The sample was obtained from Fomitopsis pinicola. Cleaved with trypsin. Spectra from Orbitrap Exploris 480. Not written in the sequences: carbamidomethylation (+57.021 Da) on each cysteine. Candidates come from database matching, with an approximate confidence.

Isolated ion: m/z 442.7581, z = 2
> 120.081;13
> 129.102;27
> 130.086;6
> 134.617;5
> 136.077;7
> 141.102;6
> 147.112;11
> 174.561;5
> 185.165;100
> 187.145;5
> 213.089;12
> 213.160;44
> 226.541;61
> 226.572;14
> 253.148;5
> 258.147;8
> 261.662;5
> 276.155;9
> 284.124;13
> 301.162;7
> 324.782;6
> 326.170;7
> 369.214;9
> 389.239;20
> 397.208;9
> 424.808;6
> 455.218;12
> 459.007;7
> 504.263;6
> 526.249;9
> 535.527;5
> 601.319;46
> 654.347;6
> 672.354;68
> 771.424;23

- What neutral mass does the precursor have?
  Neutral mass = 2 × (m/z − 1.00728) = 883.502 Da.

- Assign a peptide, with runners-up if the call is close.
  IVAPDLEK
ID confidence: 99%

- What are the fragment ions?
  129.102 → y1-H2O
130.086 → y1-NH3
147.112 → y1
185.165 → a2
213.089 → PD internal
213.160 → b2
258.147 → y2-H2O
276.155 → y2
284.124 → APD internal
301.162 → y5^2
326.170 → PDL internal
389.239 → y3
397.208 → APDL internal
504.263 → y4
601.319 → y5
654.347 → y6-H2O
672.354 → y6
771.424 → y7

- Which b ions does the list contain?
  b2.

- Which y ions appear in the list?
  y1, y2, y3, y4, y5, y6 and y7.

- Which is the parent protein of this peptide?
  Eukaryotic translation initiation factor 5B (DAEQUDRAFT_758414, A0A165NIF1, Daedalea quercina), residues 925 to 932 (shared; other genes: 1).

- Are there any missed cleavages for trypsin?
  No missed cleavages.